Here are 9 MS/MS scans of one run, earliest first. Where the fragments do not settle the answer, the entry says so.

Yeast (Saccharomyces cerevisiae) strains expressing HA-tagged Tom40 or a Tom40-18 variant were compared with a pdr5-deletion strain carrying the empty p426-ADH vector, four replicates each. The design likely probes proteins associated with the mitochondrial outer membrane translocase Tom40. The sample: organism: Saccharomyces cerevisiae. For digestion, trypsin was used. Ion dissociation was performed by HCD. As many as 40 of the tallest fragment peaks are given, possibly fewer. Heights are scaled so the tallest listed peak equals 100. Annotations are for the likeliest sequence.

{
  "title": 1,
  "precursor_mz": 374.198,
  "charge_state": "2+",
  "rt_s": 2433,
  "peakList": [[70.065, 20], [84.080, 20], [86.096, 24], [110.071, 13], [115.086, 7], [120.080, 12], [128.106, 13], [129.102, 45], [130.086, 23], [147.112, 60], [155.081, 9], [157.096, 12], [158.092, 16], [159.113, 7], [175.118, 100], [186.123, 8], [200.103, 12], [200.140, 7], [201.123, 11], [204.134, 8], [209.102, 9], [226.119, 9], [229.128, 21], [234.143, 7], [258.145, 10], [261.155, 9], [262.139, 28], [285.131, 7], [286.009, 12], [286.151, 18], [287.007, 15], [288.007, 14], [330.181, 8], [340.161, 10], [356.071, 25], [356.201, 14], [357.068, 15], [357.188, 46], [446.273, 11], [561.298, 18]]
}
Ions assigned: none made
Top candidate: not identified
Neutral mass: 746.381 Da

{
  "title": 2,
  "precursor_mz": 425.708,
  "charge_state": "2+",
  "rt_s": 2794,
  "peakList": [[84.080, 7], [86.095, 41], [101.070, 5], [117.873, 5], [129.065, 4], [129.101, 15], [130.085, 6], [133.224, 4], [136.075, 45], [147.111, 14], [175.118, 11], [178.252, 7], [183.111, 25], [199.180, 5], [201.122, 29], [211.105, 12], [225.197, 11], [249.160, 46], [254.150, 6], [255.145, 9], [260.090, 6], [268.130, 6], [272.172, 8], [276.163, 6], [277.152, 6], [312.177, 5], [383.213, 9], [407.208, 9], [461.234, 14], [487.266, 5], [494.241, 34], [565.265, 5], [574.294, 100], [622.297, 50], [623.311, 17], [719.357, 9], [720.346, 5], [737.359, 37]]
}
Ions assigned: 175.12 (y1+ +R), 276.16 (y2+ +T), 407.21 (y3+ +M), 494.24 (y4+ +S), 565.27 (y5+ +A), 622.30 (y6+ +G), 211.11 (b2-H2O+), 268.13 (b3-H2O+), 201.12 (a2+)
Top candidate: EVGASMTR (confidence 0.95)
Mods: none
Neutral mass: 849.401 Da
Order not shown by the fragments: E1-V2

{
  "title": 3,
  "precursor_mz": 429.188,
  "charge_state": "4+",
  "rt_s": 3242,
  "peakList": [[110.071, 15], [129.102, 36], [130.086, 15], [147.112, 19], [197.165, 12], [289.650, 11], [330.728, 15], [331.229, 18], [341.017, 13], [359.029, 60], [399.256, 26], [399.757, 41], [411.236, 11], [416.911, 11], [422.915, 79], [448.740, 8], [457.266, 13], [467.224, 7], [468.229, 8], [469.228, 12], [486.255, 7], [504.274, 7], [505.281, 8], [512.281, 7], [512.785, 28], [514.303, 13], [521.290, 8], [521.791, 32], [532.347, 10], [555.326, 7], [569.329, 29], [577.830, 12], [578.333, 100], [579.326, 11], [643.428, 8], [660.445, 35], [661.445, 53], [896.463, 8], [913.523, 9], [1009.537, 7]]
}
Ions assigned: none made
Top candidate: not identified
Neutral mass: 1712.723 Da

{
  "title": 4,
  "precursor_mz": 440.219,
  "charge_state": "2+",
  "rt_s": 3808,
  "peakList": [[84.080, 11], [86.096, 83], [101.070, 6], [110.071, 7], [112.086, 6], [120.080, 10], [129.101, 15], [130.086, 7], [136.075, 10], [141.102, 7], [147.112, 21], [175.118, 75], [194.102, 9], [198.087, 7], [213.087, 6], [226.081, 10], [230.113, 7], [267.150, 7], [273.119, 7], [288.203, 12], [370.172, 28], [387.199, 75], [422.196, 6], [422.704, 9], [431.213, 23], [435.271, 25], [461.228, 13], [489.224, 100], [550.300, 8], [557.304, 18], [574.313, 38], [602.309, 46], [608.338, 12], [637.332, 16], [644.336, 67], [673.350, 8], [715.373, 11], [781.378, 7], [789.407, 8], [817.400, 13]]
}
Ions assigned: 175.12 (y1+ +R), 288.20 (y2+ +L), 435.27 (y3+ +F), 550.30 (y4+ +D), 637.33 (y5+ +S), 226.08 (b2-NH3+), 101.07 (a1+), 431.21 (prec-H2O++), 86.10 (imm(L/I)), 112.09 (imm(R-NH3)), 120.08 (imm(F))
Top candidate: QNSDFLR (confidence 0.90)
Mods: none
Neutral mass: 878.423 Da
Order not shown by the fragments: Q1-N2

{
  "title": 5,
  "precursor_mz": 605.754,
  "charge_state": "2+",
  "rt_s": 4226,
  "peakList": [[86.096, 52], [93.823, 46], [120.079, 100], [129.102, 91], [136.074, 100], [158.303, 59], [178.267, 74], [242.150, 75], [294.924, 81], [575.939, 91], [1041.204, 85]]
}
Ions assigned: none made
Top candidate: unidentified
Neutral mass: 1209.493 Da

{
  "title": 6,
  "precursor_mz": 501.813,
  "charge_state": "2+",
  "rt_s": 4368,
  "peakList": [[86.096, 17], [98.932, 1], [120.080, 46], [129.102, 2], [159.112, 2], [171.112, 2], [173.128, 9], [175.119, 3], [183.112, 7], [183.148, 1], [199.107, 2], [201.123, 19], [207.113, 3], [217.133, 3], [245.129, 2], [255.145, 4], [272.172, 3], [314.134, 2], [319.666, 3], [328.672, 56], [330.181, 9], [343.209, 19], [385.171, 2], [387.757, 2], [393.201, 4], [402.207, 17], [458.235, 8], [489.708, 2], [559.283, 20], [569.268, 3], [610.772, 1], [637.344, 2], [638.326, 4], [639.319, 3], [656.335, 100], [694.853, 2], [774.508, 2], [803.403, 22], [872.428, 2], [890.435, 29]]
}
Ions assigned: none made
Top candidate: unassigned
Neutral mass: 1001.611 Da
Several fragments fit a peptide of similar m/z: ISFPTDAPR/2 at m/z 502.26, with 175.12 (y1+), 201.12 (b2+), 272.17 (y2+), 343.21 (y3+), 458.24 (y4+), 559.28 (y5+), 656.34 (y6+), 803.40 (y7+), 890.44 (y8+)

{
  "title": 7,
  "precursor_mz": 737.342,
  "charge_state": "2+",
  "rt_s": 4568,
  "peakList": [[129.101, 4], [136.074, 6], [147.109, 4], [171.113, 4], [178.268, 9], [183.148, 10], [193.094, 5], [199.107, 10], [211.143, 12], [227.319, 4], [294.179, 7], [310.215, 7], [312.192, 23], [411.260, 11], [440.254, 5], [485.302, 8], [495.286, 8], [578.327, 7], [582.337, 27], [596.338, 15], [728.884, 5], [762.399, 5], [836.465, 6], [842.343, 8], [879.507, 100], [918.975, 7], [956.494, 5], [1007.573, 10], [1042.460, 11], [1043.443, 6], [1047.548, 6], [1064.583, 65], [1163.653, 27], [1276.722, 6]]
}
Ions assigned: none made
Top candidate: no reliable match
Neutral mass: 1472.669 Da
Several fragments fit a peptide of similar m/z: TPIVGQPSIPGGPVR/2 at m/z 737.92, with 199.11 (b2+), 312.19 (b3+), 411.26 (b4+), 582.34 (y6+), 596.34 (b6+), 879.51 (y9+), 1064.58 (y11+), 1163.65 (y12+)

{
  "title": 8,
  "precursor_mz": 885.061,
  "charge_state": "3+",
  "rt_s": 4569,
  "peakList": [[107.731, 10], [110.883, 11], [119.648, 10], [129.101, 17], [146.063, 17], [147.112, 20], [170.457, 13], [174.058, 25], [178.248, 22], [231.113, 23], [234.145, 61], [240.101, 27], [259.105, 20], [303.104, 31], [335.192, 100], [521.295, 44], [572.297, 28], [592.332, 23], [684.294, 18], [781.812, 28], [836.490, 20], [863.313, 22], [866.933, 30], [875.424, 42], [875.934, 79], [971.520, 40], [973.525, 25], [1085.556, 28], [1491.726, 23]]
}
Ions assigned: none made
Top candidate: no confident match
Neutral mass: 2652.161 Da

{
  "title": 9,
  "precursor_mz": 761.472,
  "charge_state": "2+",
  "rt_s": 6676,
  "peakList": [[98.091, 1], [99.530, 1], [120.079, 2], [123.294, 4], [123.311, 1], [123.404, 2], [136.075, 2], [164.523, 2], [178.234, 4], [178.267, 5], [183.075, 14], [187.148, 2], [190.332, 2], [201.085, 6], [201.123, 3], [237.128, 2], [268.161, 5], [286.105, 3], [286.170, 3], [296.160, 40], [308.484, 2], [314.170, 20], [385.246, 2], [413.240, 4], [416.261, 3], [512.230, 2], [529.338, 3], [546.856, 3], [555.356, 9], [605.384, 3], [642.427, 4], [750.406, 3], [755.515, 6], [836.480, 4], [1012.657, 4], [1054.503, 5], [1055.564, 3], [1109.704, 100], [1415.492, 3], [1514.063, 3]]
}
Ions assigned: none made
Top candidate: unidentified
Neutral mass: 1520.929 Da